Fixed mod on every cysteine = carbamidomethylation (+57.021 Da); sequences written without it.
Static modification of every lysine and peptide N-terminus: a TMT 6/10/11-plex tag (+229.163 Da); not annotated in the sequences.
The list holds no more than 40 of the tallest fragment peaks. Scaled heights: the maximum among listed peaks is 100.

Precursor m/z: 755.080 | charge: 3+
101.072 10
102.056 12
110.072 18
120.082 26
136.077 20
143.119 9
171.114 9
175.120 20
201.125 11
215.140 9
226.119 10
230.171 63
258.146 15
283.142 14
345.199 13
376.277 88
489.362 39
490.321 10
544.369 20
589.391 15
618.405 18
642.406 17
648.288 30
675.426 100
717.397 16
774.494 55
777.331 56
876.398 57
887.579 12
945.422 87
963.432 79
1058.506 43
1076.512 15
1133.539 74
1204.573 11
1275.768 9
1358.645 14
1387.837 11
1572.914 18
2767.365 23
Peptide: DGMDEVSLGAATLVGELK
Probability correct: 99%
Mods: only the fixed ones
Molecular formula: C92[13C]8H169N21[15N]2O33S
Calculated mass: 2262.2183 Da
Explained intensity: 79%
Bond coverage: 14 of 17
Protein match: Anthranilate phosphoribosyltransferase (trpD, Q0K6I1)
Position in protein: 225-242
Order not shown by the fragments: G2-D4, A11-T12
Annotated peaks:
  376.277 y1
  489.362 y2
  618.405 y3
  675.426 y4
  774.494 y5
  887.579 y6
  1387.837 y12
  345.199 b1
  648.288 b4
  777.331 b5
  876.398 b6
  963.432 b7
  1076.512 b8
  1133.539 b9
  1204.573 b10
  945.422 b7-18
  1058.506 b8-18
  1358.645 b12-18
  143.119 internal LG-28
  171.114 internal LG
  201.125 internal SL
  215.140 internal TL
  258.146 internal SLG
  102.056 imm E
  230.171 tag ion

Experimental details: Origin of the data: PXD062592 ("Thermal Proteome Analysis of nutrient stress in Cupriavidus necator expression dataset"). Species of origin: Cupriavidus necator H16. Sample conditions: strain: H16; material: cells. Proteins were digested with trypsin. Source instrument: Q Exactive. The peak lists were processed by MaxQuant, which moves fragments of known charge to their 1+ m/z.